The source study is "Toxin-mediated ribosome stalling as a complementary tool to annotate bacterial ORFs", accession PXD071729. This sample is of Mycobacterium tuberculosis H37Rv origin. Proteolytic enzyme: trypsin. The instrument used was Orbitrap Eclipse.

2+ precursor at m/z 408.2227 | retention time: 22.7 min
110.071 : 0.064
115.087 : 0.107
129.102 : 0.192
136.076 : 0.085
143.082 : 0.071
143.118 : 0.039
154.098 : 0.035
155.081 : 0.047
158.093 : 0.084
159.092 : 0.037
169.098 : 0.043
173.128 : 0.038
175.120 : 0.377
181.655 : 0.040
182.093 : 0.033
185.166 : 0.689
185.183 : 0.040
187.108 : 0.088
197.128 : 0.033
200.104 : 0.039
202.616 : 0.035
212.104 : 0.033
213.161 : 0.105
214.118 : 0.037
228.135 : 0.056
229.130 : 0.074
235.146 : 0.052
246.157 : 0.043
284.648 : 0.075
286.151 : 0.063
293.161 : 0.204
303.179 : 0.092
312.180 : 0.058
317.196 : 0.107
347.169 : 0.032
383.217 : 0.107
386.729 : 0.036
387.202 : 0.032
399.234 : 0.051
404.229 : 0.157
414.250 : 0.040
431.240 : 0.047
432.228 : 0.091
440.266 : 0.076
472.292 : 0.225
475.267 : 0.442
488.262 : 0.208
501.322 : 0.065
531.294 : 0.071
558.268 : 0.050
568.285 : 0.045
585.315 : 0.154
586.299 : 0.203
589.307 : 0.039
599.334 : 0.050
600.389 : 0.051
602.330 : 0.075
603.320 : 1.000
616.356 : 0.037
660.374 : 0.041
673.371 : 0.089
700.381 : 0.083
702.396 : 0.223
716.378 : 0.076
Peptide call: AAAAVDAAR (99%)
Modified residues: none; Molecular formula: C33H58N12O12; Calculated monoisotopic mass: 814.4297 Da; Matched intensity: 17%; Species: Mycobacterium tuberculosis; Precursor neutral mass: 814.431 Da
Peak identities: 115.087 is a2, 143.082 is b2, 158.093 is y1-NH3, 175.120 is y1, 214.118 is b3, 229.130 is y2-NH3, 246.157 is y2, 317.196 is y3, 432.228 is y4, 531.294 is y5, 602.330 is y6, 673.371 is y7
Likely also present: IVQATGAR (2+, m/z 408.24): 213.161 is b2, 303.179 is y3, 404.229 is y4, 475.267 is y5, 702.396 is y7